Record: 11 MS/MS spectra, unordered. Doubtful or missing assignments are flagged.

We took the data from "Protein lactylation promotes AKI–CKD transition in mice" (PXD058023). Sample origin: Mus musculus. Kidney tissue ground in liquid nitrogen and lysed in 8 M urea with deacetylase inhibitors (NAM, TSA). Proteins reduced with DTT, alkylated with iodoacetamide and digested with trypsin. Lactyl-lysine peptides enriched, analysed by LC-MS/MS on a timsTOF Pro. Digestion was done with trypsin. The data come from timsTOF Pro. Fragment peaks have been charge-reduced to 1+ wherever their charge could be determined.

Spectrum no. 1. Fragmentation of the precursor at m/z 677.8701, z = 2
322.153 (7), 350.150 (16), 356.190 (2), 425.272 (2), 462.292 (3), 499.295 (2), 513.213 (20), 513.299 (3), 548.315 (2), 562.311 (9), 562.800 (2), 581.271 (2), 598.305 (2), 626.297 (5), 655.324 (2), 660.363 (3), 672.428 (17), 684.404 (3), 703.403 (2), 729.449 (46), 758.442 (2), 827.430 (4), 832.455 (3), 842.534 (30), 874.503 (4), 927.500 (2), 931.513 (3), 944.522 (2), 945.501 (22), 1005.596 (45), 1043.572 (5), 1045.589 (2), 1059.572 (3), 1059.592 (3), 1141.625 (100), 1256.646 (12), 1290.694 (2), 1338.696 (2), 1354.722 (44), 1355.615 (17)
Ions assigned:
  462.292 y3+ +K[+86.0368]TK
  672.428 y5+ +PL
  729.449 y6+ +G
  842.534 y7+ +L
  1005.596 y8+ +Y
  350.150 b2+ +YW
  513.213 b3+ +Y
  626.297 b4+ +L
  322.153 a2+
  598.305 a4+
  425.272 int PLK[+86.0368]
Top candidate: YWYLGPLK[+86.0368]TK (prob. 0.70); YWYLGPLKTK[+86.0368] (prob. 0.20)
Too few site-determining ions to place the modification firmly.
Species: Mus musculus

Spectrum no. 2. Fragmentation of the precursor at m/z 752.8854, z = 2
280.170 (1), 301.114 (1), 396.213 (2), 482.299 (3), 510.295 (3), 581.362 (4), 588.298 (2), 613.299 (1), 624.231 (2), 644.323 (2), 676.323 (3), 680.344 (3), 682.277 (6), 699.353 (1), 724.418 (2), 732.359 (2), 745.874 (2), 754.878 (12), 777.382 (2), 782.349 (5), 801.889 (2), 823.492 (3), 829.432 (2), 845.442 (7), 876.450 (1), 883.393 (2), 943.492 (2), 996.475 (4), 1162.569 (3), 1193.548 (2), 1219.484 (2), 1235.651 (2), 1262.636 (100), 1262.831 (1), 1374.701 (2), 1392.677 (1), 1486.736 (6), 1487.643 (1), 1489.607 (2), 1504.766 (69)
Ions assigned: no ion series assigned
Top candidate: no reliable match

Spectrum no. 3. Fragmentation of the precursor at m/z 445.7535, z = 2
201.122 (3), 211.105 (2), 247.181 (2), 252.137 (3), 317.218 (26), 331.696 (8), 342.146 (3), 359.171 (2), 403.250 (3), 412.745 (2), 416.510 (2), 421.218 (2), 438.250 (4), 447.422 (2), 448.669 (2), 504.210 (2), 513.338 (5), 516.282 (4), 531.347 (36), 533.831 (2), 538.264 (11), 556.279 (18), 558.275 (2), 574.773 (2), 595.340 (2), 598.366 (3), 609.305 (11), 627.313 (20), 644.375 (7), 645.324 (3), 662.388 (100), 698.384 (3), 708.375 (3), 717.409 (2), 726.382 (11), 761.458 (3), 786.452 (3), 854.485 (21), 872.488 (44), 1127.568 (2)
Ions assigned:
  317.218 y3+ +AVK
  531.347 y4+ +K[+86.0368]
  662.388 y5+ +M
  331.696 y5++
  761.458 y6+ +V
  645.324 b5+
  513.338 y4-H2O+
  211.105 b2-H2O+
  342.146 b3-H2O+
  556.279 b4-H2O+
  627.313 b5-H2O+
  726.382 b6-H2O+
  201.122 a2+
  516.282 int VMK[+86.0368]A
Top candidate: EVMK[+86.0368]AVK (prob. 0.90)
Modifications: hydroxyisobutyrylation on K4
Chemical formula: C39H71N9O12S
Calculated mass: 889.4943 Da
Bonds covered: 5 of 6

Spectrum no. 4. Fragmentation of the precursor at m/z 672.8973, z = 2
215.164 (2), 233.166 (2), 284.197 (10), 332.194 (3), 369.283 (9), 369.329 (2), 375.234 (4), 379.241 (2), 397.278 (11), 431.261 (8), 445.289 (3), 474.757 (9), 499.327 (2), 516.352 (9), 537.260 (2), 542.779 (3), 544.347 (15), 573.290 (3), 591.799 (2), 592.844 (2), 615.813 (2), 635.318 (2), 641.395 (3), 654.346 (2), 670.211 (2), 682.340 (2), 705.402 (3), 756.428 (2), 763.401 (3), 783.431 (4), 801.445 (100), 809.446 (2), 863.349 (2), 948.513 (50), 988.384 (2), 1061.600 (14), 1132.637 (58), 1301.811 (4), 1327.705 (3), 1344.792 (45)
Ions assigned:
  375.234 y3+ +ISR
  801.445 y6+ +PK[+86.0368]D
  948.513 y7+ +F
  474.757 y7++
  1061.600 y8+ +L
  1132.637 y9+ +A
  284.197 b3+ +IVA
  397.278 b4+ +L
  544.347 b5+ +F
  641.395 b6+ +P
  783.431 y6-H2O+
  369.283 a4+
  516.352 a5+
  1344.792 precursor+
  332.194 int ALF
Top candidate: IVALFPK[+86.0368]DISR (prob. 0.90)
Modifications: hydroxyisobutyrylation on K7
Chemical formula: C63H105N15O17
Calculated mass: 1343.7813 Da
Bonds covered: 6 of 10
Species: Mus musculus

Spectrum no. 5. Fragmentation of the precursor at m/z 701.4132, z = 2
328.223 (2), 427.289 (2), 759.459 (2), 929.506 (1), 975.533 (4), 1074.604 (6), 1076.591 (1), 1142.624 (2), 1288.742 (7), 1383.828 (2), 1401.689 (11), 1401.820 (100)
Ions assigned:
  759.459 y6+
  975.533 y8+ +SE
  1074.604 y9+ +V
  1288.742 y10+ +K[+86.0368]
  328.223 b2+ +LK[+86.0368]
  427.289 b3+ +V
  1142.624 b9+
  1401.820 precursor+
Top candidate: LK[+86.0368]VSELKEELK (prob. 0.90)
Modifications: hydroxyisobutyrylation on K2
Chemical formula: C63H112N14O21
Calculated mass: 1400.8126 Da
Bonds covered: 5 of 10
Species: Mus musculus

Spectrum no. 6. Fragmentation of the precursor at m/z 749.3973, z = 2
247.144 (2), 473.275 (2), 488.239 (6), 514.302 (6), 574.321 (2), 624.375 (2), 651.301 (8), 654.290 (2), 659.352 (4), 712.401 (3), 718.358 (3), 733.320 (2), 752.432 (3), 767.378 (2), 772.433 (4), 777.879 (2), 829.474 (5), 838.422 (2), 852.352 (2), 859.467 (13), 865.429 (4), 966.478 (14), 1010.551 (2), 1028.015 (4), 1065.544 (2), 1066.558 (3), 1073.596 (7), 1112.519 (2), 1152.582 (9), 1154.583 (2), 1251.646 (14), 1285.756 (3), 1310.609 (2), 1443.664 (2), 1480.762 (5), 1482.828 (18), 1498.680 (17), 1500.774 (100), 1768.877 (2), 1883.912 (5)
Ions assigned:
  488.239 y4+
  651.301 y5+ +Y
  865.429 y6+ +K[+86.0368]
  966.478 y7+ +T
  1065.544 y8+ +V
  1152.582 y9+ +S
  1251.646 y10+ +V
  247.144 b2+ +VF
  1010.551 b8+
  514.302 b5-H2O+
  829.474 b7-H2O+
Top candidate: VFVSVTK[+86.0368]YPDEK (prob. 0.90)
Modifications: hydroxyisobutyrylation on K7
Chemical formula: C70H108N14O22
Calculated mass: 1496.7763 Da
Bonds covered: 7 of 11
Species: Mus musculus

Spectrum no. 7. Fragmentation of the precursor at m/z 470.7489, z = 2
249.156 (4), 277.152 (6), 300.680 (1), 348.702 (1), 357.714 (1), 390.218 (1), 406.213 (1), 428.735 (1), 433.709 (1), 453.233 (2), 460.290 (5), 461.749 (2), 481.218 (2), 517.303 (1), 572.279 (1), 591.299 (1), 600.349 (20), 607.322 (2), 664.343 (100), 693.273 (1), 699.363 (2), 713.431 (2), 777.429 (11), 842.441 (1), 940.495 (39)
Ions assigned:
  460.290 y3+ +AK[+86.0368]R
  607.322 y4+ +M[+15.9949]
  664.343 y5+ +G
  777.429 y6+ +I
  277.152 b2+ +YI
  481.218 b4+ +GM[+15.9949]
  600.349 y5-CH4SO+
  713.431 y6-CH4SO+
  249.156 a2+
  461.749 precursor-H2O++
  940.495 precursor+
Top candidate: YIGM[+15.9949]AK[+86.0368]R (prob. 0.90)
Modifications: oxidation on M4 and hydroxyisobutyrylation on K6
Chemical formula: C41H69N11O12S
Calculated mass: 939.4848 Da
Bonds covered: 4 of 6
Species: Mus musculus

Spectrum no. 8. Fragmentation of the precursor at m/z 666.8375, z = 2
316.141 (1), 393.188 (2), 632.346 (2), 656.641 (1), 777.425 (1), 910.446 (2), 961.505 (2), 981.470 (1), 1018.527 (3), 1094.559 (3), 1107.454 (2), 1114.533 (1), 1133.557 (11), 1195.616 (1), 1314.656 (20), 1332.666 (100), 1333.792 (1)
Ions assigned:
  632.346 y4+
  910.446 y6+ +YD
  981.470 y7+ +A
  1094.559 y8+ +L
  1195.616 y9+ +T
  1332.666 precursor+
Top candidate: HTLAYDK[+86.0368]GWR (prob. 0.40)

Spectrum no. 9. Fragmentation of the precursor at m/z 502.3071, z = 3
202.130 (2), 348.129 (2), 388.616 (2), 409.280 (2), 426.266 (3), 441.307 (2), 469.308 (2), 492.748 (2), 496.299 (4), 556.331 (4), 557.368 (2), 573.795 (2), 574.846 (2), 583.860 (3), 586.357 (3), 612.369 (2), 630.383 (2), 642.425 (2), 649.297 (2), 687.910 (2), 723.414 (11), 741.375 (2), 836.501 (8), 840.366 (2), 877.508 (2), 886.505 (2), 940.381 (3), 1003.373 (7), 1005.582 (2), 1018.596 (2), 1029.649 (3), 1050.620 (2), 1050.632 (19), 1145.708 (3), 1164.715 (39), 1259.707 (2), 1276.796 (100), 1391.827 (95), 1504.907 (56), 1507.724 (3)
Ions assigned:
  586.357 y6+
  723.414 y7+ +H
  836.501 y8+ +I
  1050.632 y9+ +K[+86.0368]
  1276.796 y11+ +IL
  1391.827 y12+ +D
  1145.708 y10-H2O+
  687.910 y12-NH3++
  1504.907 precursor+
  441.307 int ILK[+86.0368]
  556.331 int DILK[+86.0368]
Top candidate: LDILK[+86.0368]IHAGPITK (prob. 0.90)
Modifications: hydroxyisobutyrylation on K5
Chemical formula: C70H121N17O19
Calculated mass: 1503.9025 Da
Bonds covered: 6 of 12
Species: Mus musculus

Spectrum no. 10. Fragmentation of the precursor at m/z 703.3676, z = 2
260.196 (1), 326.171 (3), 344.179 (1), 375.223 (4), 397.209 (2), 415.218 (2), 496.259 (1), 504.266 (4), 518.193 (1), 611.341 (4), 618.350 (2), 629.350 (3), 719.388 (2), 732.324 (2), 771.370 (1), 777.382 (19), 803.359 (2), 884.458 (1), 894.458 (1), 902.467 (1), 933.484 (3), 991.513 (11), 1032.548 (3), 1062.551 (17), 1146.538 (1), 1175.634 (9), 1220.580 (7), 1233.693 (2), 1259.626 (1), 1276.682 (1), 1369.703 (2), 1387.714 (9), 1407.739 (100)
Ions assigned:
  260.196 y2+ +LK
  375.223 y3+ +D
  504.266 y4+ +E
  777.382 y6+ +C[+57.0215]I
  991.513 y7+ +K[+86.0368]
  496.259 y7++
  1062.551 y8+ +A
  1175.634 y9+ +I
  1276.682 y10+ +T
  344.179 b3+ +ETI
  415.218 b4+ +A
  629.350 b5+ +K[+86.0368]
  902.467 b7+ +C[+57.0215]I
  1146.538 b9+ +ED
  1259.626 b10+ +L
  326.171 b3-H2O+
  397.209 b4-H2O+
  611.341 b5-H2O+
  771.370 b6-H2O+
  884.458 b7-H2O+
  518.193 int C[+57.0215]IED
Top candidate: ETIAK[+86.0368]C[+57.0215]IEDLK (prob. 0.90)
Modifications: hydroxyisobutyrylation on K5 and carbamidomethylation on C6
Chemical formula: C60H104N14O22S
Calculated mass: 1404.7170 Da
Bonds covered: 9 of 10
Species: Mus musculus

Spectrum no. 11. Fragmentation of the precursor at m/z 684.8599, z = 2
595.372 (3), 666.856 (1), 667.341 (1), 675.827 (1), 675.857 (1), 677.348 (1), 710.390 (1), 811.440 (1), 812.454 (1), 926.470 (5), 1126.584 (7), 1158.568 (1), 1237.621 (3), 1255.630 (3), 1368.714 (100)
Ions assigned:
  595.372 y5+
  710.390 y6+ +D
  811.440 y7+ +T
  926.470 y8+ +D
  1126.584 y9+ +K[+72.0211]
  1255.630 y10+ +E
  1237.621 y10-H2O+
  675.857 precursor-H2O++
  1368.714 precursor+
Top candidate: IEK[+72.0211]DTDGHLIR (prob. 0.90)
Modifications: lactylation on K3
Chemical formula: C58H97N17O21
Calculated mass: 1367.7045 Da
Bonds covered: 6 of 10
Species: Mus musculus